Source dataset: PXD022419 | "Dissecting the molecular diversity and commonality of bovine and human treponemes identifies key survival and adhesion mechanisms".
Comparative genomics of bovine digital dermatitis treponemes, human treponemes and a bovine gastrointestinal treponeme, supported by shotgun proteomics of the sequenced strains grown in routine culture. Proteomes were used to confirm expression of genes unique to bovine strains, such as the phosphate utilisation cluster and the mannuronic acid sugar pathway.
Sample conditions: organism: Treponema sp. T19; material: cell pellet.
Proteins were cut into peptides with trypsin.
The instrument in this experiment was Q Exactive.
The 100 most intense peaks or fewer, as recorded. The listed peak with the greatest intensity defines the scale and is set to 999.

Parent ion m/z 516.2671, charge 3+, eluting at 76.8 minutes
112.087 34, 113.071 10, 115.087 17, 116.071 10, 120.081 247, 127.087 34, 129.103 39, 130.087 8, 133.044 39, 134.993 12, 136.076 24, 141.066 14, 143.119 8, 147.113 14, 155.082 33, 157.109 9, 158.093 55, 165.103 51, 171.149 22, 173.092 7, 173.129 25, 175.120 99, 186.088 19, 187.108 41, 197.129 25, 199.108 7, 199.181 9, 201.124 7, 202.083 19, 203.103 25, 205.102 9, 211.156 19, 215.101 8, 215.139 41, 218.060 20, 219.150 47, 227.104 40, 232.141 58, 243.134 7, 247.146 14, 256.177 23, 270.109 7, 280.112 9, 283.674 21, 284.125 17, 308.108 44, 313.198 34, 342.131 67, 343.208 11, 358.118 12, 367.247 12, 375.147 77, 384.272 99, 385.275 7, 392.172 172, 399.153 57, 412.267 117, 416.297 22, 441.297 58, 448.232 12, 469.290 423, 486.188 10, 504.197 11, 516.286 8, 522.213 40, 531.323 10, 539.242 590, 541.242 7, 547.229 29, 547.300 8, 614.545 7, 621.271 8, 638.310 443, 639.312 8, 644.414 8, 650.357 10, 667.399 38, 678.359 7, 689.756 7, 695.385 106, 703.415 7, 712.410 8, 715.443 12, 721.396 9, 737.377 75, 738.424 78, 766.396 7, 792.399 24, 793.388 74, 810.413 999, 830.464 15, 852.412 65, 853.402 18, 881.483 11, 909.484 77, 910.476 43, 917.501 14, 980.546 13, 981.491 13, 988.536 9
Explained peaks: 112.087 is immonium R-NH3 | 120.081 is immonium F | 127.087 is int. GP-CO | 133.044 is immonium C(cam) | 155.082 is int. GP | 157.109 is y1-H2O | 158.093 is y1-NH3 | 175.120 is y1 | 187.108 is int. DV-CO | 199.108 is int. PE-CO | 215.101 is int. DV | 218.060 is int. C[Carbamidomethyl]G | 219.150 is int. VF-CO | 227.104 is int. PE | 232.141 is y2 | 247.146 is int. VF | 256.177 is b2 | 280.112 is int. FC[Carbamidomethyl]-CO | 283.674 is b6²⁺ | 284.125 is int. GPE | 308.108 is int. FC[Carbamidomethyl] | 313.198 is b3 | 342.131 is int. PED | 375.147 is y3-NH3 | 384.272 is a4 | 385.275 is a4 13C | 392.172 is y3 | 399.153 is int. GPED | 412.267 is b4 | 441.297 is a5 | 469.290 is b5 | 522.213 is y4-NH3 | 539.242 is y4 | 638.310 is y5 | 639.312 is y5 13C | 678.359 is b7-NH3 | 695.385 is b7 | 737.377 is y6 | 792.399 is b8-H2O | 793.388 is b8-NH3 | 810.413 is b8 | 852.412 is y7 | 881.483 is a9 | 909.484 is b9
Proposed peptides:
* RVGVGPEDVVFC[Carbamidomethyl]GR: confident, 99%
Modifications: carbamidomethylation on C12
Error: +4.7 ppm
Backbone bonds with an ion: 12 of 13
Source protein: Electron transfer flavoprotein alpha/beta-subunit N-terminal domain-containing protein (HMPREF9195_00089, A0AA87NU80)
Protein positions: 107-120